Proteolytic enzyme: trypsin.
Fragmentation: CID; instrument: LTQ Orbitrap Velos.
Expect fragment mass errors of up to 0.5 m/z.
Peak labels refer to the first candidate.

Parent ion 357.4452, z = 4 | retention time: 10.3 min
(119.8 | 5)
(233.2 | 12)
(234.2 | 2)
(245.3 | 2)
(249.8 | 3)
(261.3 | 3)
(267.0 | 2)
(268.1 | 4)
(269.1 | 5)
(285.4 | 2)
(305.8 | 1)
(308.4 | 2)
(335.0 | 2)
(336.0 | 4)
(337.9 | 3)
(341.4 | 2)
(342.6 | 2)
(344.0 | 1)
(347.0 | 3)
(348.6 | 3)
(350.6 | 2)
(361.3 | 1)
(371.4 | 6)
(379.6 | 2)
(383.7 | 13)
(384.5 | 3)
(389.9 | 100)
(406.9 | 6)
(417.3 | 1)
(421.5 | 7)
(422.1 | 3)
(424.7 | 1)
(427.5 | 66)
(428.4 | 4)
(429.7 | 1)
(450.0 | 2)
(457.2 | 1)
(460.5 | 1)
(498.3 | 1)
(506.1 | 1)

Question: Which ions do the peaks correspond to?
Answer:
336.0,y6 2+
371.4,y7 2+
406.9,y8 2+
389.9,y11 3+
427.5,y12 3+
261.3,b2
383.7,y11-H2O 3+
233.2,a2

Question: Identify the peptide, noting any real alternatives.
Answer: FIRPTAATAHADR (firm, 99%)

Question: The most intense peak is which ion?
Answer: Ion y11 3+ is the peak at m/z 389.9: the last 11 residues (RPTAATAHADR), charge 3+.

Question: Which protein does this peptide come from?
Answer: RNA-binding_-_protein_-_putative (LINF_320042200, A0A6L0XNP9), residues 201 to 213.